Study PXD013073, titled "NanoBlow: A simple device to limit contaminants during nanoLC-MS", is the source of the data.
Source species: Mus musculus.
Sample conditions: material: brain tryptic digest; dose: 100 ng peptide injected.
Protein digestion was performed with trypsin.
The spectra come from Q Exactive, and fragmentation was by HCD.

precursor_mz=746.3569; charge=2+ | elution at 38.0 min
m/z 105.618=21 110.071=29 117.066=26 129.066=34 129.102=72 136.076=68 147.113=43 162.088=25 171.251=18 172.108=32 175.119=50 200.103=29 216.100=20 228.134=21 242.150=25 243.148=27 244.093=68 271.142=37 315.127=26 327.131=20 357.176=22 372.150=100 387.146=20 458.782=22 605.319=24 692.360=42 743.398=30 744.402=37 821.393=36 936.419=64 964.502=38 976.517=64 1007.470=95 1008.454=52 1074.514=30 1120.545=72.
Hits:
- [Carbamidomethyl]-ADQLADESLESTR - highly likely, 85%
Modifications: carbamidomethylation on the N-terminus
Chemical formula: C59H98N18O27
Precursor mass error: +9.6 ppm
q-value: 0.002
Protein match: Synaptosomal-associated protein 25 (Snap25, P60879)
Taxon: Mus musculus
Measured neutral mass: 1490.699 Da
Order taken from the database: L9-T12
Assignments:
b_3: 372.150
y_9: 1007.470
y_10: 1120.545
b_2: 244.093
y_8: 936.419
y_1: 175.119
y_6: 692.360
y_7: 821.393
b_1: 129.066
internal-QL: 242.150
y_5: 605.319
internal-DQL: 357.176
a_2: 216.100